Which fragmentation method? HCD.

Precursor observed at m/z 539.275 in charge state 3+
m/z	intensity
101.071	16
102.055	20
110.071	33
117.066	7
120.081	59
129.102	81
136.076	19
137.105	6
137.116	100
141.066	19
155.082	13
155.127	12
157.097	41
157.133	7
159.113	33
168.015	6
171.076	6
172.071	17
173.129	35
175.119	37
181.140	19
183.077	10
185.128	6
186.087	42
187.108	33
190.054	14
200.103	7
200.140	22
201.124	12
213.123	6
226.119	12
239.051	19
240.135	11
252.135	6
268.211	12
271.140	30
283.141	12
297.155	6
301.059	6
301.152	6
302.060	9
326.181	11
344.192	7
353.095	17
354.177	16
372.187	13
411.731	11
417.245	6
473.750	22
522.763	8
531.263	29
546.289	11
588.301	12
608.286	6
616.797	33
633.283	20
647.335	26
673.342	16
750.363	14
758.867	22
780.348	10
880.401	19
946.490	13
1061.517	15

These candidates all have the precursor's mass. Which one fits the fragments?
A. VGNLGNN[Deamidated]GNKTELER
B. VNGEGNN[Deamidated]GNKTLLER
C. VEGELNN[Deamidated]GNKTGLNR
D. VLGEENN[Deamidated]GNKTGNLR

The answer is A.

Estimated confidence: near certain
Fragment assignments: 102.055 imm E, 129.102 a2, 157.097 b2, 175.119 y1, 271.140 b3, 326.181 int. NKT-H2O, 344.192 int. NKT, 417.245 y3, 473.750 y8++, 531.263 y9++, 546.289 y4, 608.286 y11-NH3++, 616.797 y11++, 647.335 y5, 673.342 y12++, 750.363 y14-NH3++, 758.867 y14++, 946.490 y8, 1061.517 y9